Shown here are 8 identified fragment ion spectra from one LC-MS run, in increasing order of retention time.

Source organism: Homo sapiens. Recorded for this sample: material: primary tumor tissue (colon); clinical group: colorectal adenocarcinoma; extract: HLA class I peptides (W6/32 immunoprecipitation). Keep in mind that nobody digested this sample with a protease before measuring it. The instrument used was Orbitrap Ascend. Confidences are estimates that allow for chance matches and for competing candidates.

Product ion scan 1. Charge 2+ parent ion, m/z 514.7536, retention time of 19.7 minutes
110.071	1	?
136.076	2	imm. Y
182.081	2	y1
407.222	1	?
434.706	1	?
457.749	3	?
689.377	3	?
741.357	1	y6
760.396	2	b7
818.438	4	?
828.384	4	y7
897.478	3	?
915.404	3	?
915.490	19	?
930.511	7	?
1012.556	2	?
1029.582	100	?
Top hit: ISSSTQRSY
P(correct): 90%
Modifications: none
Error: -0.8 ppm
Cleavages seen: 4 of 8
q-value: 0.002
Observed mass: 1027.493 Da

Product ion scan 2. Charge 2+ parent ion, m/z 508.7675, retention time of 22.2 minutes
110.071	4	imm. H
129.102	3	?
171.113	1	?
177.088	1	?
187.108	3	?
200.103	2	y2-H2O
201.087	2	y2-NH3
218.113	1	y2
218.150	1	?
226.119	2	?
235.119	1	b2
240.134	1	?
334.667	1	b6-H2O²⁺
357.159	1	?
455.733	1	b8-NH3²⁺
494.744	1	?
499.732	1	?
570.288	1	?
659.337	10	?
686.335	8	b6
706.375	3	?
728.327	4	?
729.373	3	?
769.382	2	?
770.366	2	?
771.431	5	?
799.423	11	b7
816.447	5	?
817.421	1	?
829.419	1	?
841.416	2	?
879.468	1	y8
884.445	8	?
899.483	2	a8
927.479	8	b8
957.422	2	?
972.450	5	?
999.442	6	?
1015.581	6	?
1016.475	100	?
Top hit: HPLHSNLQA
P(correct): 95%
Modifications: none
Error: +0.5 ppm
Cleavages seen: 5 of 8
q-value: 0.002
Observed mass: 1015.520 Da

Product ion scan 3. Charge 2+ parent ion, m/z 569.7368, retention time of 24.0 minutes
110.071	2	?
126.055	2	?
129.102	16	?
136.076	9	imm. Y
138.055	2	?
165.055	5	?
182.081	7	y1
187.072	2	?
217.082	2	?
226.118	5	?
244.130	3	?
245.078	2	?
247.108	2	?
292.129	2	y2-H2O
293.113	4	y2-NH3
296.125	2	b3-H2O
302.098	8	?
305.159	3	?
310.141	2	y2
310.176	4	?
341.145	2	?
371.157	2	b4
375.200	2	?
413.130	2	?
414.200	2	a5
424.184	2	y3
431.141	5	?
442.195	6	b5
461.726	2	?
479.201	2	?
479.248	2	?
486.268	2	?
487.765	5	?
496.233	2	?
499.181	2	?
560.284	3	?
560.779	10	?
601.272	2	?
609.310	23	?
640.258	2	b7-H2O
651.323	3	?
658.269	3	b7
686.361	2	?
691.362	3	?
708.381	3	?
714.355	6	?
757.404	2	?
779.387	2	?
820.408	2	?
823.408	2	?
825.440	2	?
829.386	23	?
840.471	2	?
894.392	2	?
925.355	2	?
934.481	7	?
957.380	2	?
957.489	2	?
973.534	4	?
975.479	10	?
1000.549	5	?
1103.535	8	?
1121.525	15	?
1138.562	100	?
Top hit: PSEGASEGNQY
P(correct): 90%
Modifications: none
Error: +1.4 ppm
Cleavages seen: 6 of 10
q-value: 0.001
Observed mass: 1137.459 Da

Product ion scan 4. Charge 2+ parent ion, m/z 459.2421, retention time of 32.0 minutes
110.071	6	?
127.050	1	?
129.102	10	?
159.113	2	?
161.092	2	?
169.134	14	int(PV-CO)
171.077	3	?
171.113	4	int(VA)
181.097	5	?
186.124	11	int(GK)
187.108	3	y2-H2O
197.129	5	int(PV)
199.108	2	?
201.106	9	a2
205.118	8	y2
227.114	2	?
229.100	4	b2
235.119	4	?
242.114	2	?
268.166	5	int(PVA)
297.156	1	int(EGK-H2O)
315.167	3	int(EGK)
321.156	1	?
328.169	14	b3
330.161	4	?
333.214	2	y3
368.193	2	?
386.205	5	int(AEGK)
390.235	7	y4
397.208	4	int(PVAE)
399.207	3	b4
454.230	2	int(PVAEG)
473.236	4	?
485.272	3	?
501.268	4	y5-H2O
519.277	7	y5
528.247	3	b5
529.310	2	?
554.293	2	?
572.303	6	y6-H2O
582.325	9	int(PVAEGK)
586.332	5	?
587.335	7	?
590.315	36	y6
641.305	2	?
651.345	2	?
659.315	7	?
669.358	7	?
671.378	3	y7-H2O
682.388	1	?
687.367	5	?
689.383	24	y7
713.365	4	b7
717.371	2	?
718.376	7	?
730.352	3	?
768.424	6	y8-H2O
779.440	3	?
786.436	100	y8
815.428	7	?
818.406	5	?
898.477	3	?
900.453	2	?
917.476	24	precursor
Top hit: MPVAEGKSV
P(correct): 99%
Modifications: none
Error: +0.9 ppm
Cleavages seen: 7 of 8
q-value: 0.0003
Observed mass: 916.470 Da

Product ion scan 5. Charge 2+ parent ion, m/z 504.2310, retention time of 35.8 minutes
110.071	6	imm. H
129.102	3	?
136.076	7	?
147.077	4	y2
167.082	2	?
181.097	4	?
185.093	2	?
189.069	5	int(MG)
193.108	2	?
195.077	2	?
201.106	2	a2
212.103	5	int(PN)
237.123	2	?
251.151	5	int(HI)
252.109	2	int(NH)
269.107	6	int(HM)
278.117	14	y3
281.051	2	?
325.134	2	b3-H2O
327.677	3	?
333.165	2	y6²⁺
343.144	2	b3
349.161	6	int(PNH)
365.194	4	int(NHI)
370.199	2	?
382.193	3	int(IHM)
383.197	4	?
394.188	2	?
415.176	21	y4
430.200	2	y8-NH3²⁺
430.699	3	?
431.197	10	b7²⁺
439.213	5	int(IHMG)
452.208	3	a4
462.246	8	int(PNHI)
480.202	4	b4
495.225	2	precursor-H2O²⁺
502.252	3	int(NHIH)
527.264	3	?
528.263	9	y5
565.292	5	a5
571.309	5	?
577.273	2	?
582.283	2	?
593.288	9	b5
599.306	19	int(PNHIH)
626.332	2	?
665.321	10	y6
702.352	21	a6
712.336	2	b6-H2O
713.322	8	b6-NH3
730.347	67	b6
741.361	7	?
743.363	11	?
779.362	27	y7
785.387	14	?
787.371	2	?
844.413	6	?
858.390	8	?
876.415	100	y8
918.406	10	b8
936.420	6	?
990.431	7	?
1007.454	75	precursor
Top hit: MPNHIHMGA
P(correct): 99%
Modifications: none
Error: -0.2 ppm
Cleavages seen: 8 of 8
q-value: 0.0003
Observed mass: 1006.447 Da

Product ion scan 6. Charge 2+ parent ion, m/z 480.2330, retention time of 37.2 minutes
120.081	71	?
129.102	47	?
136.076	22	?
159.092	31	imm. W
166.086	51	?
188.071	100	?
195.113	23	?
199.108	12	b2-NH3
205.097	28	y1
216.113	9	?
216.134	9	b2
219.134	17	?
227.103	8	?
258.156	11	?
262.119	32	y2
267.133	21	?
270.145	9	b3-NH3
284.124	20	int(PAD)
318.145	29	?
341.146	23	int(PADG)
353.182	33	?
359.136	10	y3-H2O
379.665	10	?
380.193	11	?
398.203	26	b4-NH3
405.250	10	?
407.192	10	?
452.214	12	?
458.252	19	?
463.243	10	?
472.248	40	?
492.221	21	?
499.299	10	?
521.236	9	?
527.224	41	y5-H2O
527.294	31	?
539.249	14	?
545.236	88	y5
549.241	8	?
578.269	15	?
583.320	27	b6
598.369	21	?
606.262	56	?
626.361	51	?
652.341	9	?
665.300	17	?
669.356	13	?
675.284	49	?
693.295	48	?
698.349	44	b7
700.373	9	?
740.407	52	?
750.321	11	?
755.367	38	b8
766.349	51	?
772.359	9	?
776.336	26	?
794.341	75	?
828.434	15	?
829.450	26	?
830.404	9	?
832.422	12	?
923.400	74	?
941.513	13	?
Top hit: KSAQPADGW
P(correct): 99%
Modifications: none
Error: +0.6 ppm
Cleavages seen: 5 of 8
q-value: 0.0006
Observed mass: 958.451 Da
Likely interfering peptide: RYGDGGSTF/2 at m/z 480.21, with 166.086 y1, 267.133 y2, 492.221 b4, 549.241 b5, 606.262 b6, 693.295 b7, 794.341 b8

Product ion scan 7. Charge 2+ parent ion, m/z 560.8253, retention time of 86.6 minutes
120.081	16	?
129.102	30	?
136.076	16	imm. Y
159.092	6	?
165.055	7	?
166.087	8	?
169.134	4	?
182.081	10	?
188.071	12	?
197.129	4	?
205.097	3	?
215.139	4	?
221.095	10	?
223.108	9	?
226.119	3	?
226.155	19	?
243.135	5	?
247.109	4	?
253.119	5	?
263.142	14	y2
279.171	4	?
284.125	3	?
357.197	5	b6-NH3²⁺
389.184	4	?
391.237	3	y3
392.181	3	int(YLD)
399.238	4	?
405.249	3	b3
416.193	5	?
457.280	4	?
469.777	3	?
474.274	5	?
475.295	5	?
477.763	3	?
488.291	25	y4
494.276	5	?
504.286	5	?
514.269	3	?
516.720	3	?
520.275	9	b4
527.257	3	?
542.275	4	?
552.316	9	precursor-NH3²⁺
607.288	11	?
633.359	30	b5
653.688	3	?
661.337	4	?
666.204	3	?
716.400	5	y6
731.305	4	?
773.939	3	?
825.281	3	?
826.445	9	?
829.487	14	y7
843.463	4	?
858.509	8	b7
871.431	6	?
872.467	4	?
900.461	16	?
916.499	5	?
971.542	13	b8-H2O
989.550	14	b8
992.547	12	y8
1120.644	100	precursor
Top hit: KYLDIPKML
P(correct): 99%
Modifications: none
Error: -0.1 ppm
Cleavages seen: 8 of 8
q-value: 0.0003
Observed mass: 1119.636 Da

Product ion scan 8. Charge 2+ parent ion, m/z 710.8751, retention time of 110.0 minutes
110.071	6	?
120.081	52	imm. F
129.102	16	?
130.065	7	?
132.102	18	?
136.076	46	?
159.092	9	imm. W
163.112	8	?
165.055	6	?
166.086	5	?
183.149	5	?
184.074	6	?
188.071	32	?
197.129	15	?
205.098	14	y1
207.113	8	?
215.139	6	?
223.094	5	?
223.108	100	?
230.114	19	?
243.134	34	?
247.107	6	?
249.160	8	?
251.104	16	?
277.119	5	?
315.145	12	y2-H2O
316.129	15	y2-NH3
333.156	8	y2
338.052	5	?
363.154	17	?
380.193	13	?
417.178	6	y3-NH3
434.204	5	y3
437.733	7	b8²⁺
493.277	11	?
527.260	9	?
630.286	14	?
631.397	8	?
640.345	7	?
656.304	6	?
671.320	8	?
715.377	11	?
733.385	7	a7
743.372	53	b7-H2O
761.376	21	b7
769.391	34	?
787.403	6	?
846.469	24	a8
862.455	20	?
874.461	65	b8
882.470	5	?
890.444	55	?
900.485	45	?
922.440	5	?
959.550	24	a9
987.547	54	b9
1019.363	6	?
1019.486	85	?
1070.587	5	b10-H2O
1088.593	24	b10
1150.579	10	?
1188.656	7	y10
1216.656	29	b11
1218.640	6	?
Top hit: MTRPGFAIITQW
P(correct): 99%
Modifications: none
Error: +1.7 ppm
Cleavages seen: 6 of 11
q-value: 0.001
Observed mass: 1419.736 Da